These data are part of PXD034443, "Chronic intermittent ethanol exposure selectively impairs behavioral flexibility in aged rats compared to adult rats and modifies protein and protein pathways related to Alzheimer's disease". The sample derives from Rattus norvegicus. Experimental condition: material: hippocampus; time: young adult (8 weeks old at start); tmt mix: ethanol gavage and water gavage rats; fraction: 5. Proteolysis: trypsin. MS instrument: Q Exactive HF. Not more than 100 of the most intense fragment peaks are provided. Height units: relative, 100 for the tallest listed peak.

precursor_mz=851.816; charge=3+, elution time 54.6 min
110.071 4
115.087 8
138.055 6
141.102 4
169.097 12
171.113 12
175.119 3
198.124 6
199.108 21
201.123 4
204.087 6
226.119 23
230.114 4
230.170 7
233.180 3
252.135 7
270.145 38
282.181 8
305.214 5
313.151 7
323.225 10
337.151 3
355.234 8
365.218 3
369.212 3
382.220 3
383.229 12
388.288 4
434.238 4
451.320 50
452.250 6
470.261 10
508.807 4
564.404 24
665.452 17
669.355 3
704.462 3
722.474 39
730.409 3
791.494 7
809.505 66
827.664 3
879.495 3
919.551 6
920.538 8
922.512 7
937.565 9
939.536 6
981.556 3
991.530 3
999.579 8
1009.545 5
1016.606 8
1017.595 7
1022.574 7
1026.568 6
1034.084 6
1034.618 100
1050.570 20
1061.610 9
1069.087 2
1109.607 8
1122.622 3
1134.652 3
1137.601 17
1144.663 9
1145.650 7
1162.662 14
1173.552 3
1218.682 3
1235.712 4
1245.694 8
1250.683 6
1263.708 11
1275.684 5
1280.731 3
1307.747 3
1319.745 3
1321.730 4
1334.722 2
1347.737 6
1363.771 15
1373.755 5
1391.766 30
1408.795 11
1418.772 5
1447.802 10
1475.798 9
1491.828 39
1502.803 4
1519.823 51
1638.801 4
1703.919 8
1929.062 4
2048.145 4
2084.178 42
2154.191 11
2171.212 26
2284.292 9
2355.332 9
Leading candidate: TPALSPQRPLTTQQPQSGTLK(tmtpro) [firm]
Modifications: a TMTpro tag on K21; Formula: C105[13C]7H190N30[15N]2O35; Share of listed intensity explained: 76%; Bond coverage: 15 of 20; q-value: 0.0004; Protein's organism: Rattus norvegicus; Neutral mass: 2552.426 Da
Annotation:
int(PA-CO) 141.102
int(PA) 169.097
a2 171.113
int(PQ-CO) 198.124
b2 199.108
int(LS) 201.123
int(PQ) 226.119
int(TQ) 230.114
b3-H2O 252.135
b3 270.145
int(PAL) 282.181
cleaved tag 305.214
int(SPQ) 313.151
a4 355.234
b4-H2O 365.218
int(PALS) 369.212
int(PQR) 382.220
b4 383.229
y1 451.320
b5-H2O 452.250
b5 470.261
y7-H2O^2+ 508.807
y2 564.404
y3 665.452
int(PLTTQQ) 669.355
y4-H2O 704.462
y4 722.474
y5-H2O 791.494
y5 809.505
y6-H2O 919.551
y6-NH3 920.538
y6 937.565
y7-H2O 1016.606
y7-NH3 1017.595
y16-NH3^2+ 1034.084
y7 1034.618
b10 1061.610
b11 1162.662
a12 1235.712
b12-H2O 1245.694
b12 1263.708
a13 1363.771
b13-H2O 1373.755
b13 1391.766
y11-NH3 1475.798
a14 1491.828
b14-NH3 1502.803
b14 1519.823
y16 2084.178
y17-NH3 2154.191
y17 2171.212
y18 2284.292
y19 2355.332